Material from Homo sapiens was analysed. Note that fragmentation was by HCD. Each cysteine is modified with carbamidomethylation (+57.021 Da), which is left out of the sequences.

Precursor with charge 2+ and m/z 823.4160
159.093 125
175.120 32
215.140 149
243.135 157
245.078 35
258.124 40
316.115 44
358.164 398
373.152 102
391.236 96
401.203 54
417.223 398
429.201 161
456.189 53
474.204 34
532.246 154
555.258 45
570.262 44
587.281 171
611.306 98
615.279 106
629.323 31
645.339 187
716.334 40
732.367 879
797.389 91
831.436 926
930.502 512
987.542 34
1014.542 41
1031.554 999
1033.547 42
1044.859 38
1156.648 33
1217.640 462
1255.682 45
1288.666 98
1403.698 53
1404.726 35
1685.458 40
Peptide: LEDAWTVVSLDNQR
Est. probability: 99%
Mods: none | Share of listed intensity explained: 89% | Protein: Methionine aminopeptidase 1D, mitochondrial (METAP1D, Q6UB28) | Residues: 297-310 | Measured neutral mass: 1644.817 Da
Fragment ions:
| m/z | ion |
|---|---|
| 159.093 | immonium W |
| 175.120 | y1 |
| 215.140 | a2 |
| 243.135 | b2 |
| 245.078 | int. ED |
| 258.124 | int. AW |
| 316.115 | int. EDA |
| 358.164 | b3 |
| 373.152 | int. DAW |
| 401.203 | a4 |
| 417.223 | y3 |
| 429.201 | b4 |
| 474.204 | int. DAWT |
| 532.246 | y4 |
| 615.279 | b5 |
| 645.339 | y5 |
| 716.334 | b6 |
| 732.367 | y6 |
| 797.389 | b7-H2O |
| 831.436 | y7 |
| 930.502 | y8 |
| 1014.542 | y9-NH3 |
| 1031.554 | y9 |
| 1217.640 | y10 |
| 1288.666 | y11 |
| 1403.698 | y12 |